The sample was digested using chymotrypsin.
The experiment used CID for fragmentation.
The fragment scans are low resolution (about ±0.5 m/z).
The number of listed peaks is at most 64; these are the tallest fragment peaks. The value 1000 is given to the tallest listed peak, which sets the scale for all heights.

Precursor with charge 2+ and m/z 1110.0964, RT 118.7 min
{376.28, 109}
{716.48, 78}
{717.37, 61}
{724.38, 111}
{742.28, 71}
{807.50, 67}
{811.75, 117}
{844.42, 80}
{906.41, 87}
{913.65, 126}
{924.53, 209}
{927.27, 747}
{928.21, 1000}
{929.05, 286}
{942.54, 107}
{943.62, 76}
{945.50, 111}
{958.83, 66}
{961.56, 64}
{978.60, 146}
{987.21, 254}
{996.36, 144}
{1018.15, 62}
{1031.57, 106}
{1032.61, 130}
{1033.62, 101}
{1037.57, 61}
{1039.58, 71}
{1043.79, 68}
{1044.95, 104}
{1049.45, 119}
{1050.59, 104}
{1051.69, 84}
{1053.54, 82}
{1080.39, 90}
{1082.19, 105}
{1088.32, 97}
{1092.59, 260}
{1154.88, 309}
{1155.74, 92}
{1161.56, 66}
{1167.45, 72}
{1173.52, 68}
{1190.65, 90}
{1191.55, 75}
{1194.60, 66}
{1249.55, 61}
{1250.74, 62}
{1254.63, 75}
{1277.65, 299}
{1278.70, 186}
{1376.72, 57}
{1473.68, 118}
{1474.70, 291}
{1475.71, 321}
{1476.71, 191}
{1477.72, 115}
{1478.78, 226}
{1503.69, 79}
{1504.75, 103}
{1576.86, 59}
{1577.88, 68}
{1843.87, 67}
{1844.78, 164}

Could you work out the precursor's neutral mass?
2218.178 Da, found by subtracting 1.00728 from the m/z and multiplying the difference by 2.

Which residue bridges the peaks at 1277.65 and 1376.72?
That is a gap of 99.07, so it matches valine (V) (residue mass 99.07).

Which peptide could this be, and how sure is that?
WGQGTLVTVSSASTKGPSVFPL - fairly high

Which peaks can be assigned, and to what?
376.28 (y3), 716.48 (y7), 724.38 (b7-H2O), 742.28 (b7), 844.42 (y8), 924.53 (b9-H2O or y19^2), 942.54 (b9), 943.62 (b9+i), 945.50 (y9), 1032.61 (y10), 1033.62 (y10+i), 1173.52 (y12-NH3), 1190.65 (y12), 1191.55 (y12+i), 1277.65 (y13), 1278.70 (y13+i), 1376.72 (y14), 1475.71 (a15), 1503.69 (b15), 1576.86 (y16), 1577.88 (y16+i), 1843.87 (b19)

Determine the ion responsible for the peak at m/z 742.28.
The annotation at m/z 742.28 is b7, which stands for the first 7 residues (WGQGTLV), charge 1+.

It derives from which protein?
Immunoglobulin gamma-1 heavy chain (P0DOX5), residues 109 to 130.

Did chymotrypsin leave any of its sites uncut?
2, located after W1 and L6.